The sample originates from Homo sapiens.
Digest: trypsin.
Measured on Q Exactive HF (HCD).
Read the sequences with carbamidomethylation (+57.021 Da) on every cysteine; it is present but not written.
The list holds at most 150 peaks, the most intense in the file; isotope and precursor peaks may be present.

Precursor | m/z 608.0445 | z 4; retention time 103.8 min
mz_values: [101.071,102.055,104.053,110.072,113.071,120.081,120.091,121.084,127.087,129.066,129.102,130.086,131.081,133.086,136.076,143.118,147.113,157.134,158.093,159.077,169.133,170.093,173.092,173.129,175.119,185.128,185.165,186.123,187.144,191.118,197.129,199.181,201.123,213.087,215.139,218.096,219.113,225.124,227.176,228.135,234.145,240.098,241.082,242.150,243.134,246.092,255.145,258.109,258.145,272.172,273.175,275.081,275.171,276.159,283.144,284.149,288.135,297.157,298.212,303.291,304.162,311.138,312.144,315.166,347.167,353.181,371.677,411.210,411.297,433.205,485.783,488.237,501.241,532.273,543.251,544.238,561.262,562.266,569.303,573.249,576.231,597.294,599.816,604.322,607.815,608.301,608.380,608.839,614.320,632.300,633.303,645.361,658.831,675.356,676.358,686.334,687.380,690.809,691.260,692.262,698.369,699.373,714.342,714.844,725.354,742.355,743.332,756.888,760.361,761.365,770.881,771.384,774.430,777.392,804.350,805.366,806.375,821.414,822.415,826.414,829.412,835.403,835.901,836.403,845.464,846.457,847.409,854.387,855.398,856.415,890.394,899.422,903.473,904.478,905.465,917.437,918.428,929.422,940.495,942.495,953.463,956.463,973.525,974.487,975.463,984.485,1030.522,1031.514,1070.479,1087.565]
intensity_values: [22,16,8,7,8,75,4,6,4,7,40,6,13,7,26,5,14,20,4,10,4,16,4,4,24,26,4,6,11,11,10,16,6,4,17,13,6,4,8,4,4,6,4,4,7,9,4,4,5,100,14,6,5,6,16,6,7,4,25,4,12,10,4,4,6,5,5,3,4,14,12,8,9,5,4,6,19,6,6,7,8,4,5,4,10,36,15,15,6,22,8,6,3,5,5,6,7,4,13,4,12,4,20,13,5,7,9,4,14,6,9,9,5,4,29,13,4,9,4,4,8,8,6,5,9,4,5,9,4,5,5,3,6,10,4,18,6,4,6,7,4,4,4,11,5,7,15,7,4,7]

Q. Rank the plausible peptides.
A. GKEEELQDVRDQLEQAQEER
Match confidence: very high, 99%

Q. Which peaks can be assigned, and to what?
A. immonium Q = 101.071, immonium E = 102.055, y1-NH3 = 158.093, y1 = 175.119, b2 = 186.123, b3-H2O = 297.157, y2 = 304.162, b3 = 315.166, y6-H2O²⁺ = 371.677, y3 = 433.205, y4-H2O = 543.251, y4-NH3 = 544.238, y4 = 561.262, y4 13C = 562.266, b5 = 573.249, y5 = 632.300, y5 13C = 633.303, b6 = 686.334, b12²⁺ = 714.342, b12²⁺ 13C = 714.844, y6-H2O = 742.355, y6-NH3 = 743.332, y6 = 760.361, y6 13C = 761.365, b13²⁺ = 770.881, b13²⁺ 13C = 771.384, b14²⁺ = 835.403, b14²⁺ 13C = 835.901, b14²⁺ 13C2 = 836.403, b8 = 929.422, y8-H2O = 984.485
Another precursor seems to contribute: AILILDNDGDR/2 at m/z 607.82, with b2 = 185.128, b3 = 298.212, y3 = 347.167, b4 = 411.297, y6 = 691.260, y7 = 804.350, y8 = 917.437, y9 = 1030.522